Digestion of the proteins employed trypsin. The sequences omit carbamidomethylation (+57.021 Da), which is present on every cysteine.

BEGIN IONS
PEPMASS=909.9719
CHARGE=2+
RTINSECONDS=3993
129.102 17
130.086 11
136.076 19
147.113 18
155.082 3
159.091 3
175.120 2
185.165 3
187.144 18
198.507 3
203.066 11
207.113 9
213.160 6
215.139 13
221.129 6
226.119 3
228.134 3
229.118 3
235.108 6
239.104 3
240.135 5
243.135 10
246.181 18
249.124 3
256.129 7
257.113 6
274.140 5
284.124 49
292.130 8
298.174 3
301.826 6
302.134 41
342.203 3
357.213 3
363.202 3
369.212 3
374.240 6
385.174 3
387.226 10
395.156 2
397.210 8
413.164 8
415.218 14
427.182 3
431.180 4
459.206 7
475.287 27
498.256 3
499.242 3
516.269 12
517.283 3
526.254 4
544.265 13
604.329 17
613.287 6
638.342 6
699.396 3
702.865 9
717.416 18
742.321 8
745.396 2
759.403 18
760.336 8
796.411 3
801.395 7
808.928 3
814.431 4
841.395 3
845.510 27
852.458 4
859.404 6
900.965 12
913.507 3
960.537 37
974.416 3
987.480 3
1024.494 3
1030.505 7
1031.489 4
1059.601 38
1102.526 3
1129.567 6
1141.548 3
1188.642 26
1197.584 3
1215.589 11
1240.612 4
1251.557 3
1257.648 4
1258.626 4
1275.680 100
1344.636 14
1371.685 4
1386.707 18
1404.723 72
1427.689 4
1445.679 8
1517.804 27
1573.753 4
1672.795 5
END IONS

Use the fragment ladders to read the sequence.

Precursor m/z = 909.9719, charge = 2+, neutral mass = 1817.929 Da.

y series, C-terminal residue first, counted from water plus a proton (19.018):
y1 147.113: +128.095 = K
y2 246.181: +99.068 = V
y3 374.240: +128.059 = Q
y4 475.287: +101.047 = T
y5 604.329: +129.042 = E
y6 717.416: +113.087 = L/I
y7 845.510: +128.094 = K
y8 960.537: +115.027 = D
y9 1059.601: +99.064 = V
y10 1188.642: +129.041 = E
y11 1275.680: +87.038 = S
y12 1404.723: +129.043 = E
y13 1517.804: +113.081 = L/I
Going from the last y ion to the whole peptide (MH+): 301.13 = residues left unassigned

b series, N-terminal end first, starting from the mass of a proton (1.007):
b2 203.066: +202.059 = a gap consistent with A + M, or D + S
b3 302.134: +99.068 = V
b4 415.218: +113.084 = L/I
b5 544.265: +129.047 = E
b7 760.336: +216.071 = a gap consistent with D + T, or E + S
b8 859.404: +99.068 = V
b9 974.416: +115.012 = D
b10 1102.526: +128.110 = K
b12 1344.636: +242.110 = a gap consistent with E + L/I, or N + Q
b13 1445.679: +101.043 = T
b14 1573.753: +128.074 = Q
Taking water and the last b ion from MH+ leaves 227.17 = a gap consistent with K + V

These steps get as far as [202.059 Da]VLESEVDKLETQVK, leaving the gaps open. L is written for L/I.

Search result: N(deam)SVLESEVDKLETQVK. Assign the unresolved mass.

202.059: N(deam)S, 202.059 by calculation
Whole peptide: calculated 1817.926 Da, measured 1817.929.

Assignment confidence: almost certain, 99%
Fragment annotation:
1275.680: y(11)
1404.723: y(12)
284.124: b(3)-18
302.134: b(3)
1059.601: y(9)
960.537: y(8)
845.510: y(7)
1517.804: y(13)
475.287: y(4)
1188.642: y(10)
246.181: y(2)
147.113: y(1)
1386.707: y(12)-18
717.416: y(6)
759.403: y(13)^2+
129.102: y(1)-18
604.329: y(5)
415.218: b(4)
1344.636: b(12)
215.139: int(LE-28)
544.265: b(5)
516.269: a(5)
900.965: parent-18^2+
203.066: b(2)
130.086: y(1)-17
387.226: a(4)
243.135: int(LE)
702.865: y(12)^2+
397.210: b(4)-18
760.336: b(7)
742.321: b(7)-18
1445.679: b(13)
459.206: int(LESE)
213.160: int(VL)
859.404: b(8)
374.240: y(3)
613.287: b(6)-18
638.342: y(11)^2+
274.140: a(3)
852.458: y(15)^2+
1257.648: y(11)-18
526.254: b(5)-18
1427.689: b(13)-18
1573.753: b(14)
431.180: int(SEVD)
699.396: y(6)-18
841.395: b(8)-18
974.416: b(9)
1102.526: b(10)
185.165: int(VL-28)
808.928: y(14)^2+
357.213: y(3)-17
342.203: int(VLE)
1197.584: b(11)-18
229.118: int(EV)
228.134: int(QV)